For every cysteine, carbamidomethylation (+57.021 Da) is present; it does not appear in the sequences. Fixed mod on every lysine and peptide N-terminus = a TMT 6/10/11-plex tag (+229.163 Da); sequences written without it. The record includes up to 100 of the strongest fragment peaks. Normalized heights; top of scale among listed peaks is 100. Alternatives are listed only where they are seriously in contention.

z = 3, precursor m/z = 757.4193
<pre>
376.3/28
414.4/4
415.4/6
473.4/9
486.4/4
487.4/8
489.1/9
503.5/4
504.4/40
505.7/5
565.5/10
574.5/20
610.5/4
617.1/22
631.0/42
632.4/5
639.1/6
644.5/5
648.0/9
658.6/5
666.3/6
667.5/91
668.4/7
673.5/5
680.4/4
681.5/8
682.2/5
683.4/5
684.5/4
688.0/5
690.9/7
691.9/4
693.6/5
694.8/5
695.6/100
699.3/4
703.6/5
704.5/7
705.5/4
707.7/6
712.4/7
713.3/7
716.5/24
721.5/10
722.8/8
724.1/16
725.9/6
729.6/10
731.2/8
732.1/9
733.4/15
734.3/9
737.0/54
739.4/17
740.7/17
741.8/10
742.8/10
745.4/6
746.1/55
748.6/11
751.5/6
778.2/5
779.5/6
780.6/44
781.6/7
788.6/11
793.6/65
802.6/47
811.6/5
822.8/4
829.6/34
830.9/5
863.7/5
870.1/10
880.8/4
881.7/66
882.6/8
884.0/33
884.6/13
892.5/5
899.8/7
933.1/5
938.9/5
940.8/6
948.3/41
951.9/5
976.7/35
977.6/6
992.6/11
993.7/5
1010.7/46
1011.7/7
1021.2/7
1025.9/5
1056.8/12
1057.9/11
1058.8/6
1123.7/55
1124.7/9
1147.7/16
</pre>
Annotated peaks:
ion	m/z
y1 +K	376.3
y2 +Q	504.4
y3 +Y	667.5
y4 +L	780.6
y5 +T	881.7
y6 +E	1010.7
y7 +H	1147.7
y7²⁺	574.5
y8²⁺ +F	648.0
y9²⁺ +F	721.5
b2 +CI	503.5
b5 +GGV	716.5
b6 +I	829.6
b7 +F	976.7
b7²⁺	489.1
b8 +F	1123.7
b9²⁺ +H	631.0
b10²⁺ +E	695.6
b11²⁺ +T	746.1
b12²⁺ +L	802.6
b13²⁺ +Y	884.0
b14²⁺ +Q	948.3
y2-NH3	487.4
y5-H2O	863.7
y6-H2O	992.6
b6-H2O	811.6
b11-H2O²⁺	737.0
b12-H2O²⁺	793.6
y3+i	668.4
y4+i	781.6
y5+i	882.6
b7+i	977.6
y6+i	1011.7
b8+i	1124.7
Putative peptide: CIGGVIFFHETLYQK
How sure: 0.99
Mods: only the fixed ones | Chemical formula: C101[13C]8H166N22[15N]2O26S | Mass error: +1.1 ppm | Bonds covered: 11 of 14 | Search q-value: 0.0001 | Order not fixed by the main ion series: C1-I2, G3-V5

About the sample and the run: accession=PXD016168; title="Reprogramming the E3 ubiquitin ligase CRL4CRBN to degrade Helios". Taxon: Homo sapiens. Recorded for this sample: run type: fraction series; strain: Jurkat; material: cells; health: T-cell acute lymphoblastic leukemia cell line; time: 4 hours; tmt channels: vehicle (DMSO) x3, ALV1 1 µM, ALV2 1 µM; fraction: 17. enzyme=trypsin. Instrument: Orbitrap Fusion Lumos; fragmentation: CID. Expect fragment mass errors of up to 0.5 m/z.